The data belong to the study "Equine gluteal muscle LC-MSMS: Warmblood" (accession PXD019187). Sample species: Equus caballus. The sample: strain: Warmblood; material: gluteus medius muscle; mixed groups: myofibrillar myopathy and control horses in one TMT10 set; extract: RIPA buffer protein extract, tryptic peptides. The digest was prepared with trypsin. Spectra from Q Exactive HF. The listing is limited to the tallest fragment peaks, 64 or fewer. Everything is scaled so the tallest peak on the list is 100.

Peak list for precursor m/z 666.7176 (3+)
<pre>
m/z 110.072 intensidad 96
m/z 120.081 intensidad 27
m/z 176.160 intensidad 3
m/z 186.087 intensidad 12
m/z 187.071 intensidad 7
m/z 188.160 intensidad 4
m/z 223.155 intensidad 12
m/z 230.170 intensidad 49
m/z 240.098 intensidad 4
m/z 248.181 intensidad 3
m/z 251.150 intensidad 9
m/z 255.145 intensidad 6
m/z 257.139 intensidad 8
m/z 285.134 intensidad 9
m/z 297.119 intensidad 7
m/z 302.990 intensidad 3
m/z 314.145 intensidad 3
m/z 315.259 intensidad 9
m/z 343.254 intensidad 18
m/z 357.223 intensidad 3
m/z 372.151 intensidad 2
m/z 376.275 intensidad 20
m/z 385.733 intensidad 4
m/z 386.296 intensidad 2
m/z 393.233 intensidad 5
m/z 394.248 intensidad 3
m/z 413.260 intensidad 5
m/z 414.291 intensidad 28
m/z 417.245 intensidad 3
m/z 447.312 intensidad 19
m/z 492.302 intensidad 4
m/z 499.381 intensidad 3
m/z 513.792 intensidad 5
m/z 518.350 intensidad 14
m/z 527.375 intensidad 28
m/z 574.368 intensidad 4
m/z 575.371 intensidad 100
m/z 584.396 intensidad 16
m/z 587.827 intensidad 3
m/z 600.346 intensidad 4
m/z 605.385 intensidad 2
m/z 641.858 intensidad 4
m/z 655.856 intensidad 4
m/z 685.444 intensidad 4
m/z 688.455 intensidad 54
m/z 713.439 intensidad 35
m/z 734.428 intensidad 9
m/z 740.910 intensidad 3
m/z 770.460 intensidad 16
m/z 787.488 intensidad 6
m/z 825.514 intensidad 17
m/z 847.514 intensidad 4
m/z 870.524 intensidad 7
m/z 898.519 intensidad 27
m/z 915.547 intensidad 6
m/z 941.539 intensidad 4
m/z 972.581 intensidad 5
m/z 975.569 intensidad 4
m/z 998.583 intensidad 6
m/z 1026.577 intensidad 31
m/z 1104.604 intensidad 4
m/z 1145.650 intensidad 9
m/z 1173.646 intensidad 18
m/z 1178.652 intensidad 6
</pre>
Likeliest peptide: (tmt)-IAIGEGQQFHLGAAK(tmt), firm, 99%
Molecular formula: C85[13C]8H150N22[15N]2O24
Precursor mass error: -7.7 ppm
Intensity explained: 87%
Cleavages seen: 14 of 14
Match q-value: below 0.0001
Precursor neutral mass: 1997.131 Da
Order not shown by the fragments: none
Peaks accounted for: y1 at 376.275, y2 at 447.312, y3 at 518.350, y4 at 575.371, y5 at 688.455, y6 at 825.514, y6 2+ at 413.260, y7 at 972.581, b1 at 343.254, b2 at 414.291, b3 at 527.375, b4 at 584.396, b5 at 713.439, b6 at 770.460, b7 at 898.519, b8 at 1026.577, b9 at 1173.646, b10 2+ at 655.856, b12 2+ at 740.910, a1 at 315.259, a2 at 386.296, a3 at 499.381, a5 at 685.444, a7 at 870.524, a8 at 998.583, a9 at 1145.650, GQ internal at 186.087, GE internal at 187.071, HL-CO internal at 223.155, HL internal at 251.150, FH-CO internal at 257.139, FH internal at 285.134, GQQ internal at 314.145, GEGQ internal at 372.151, imm(H) at 110.072, imm(F) at 120.081, intact tag at 230.170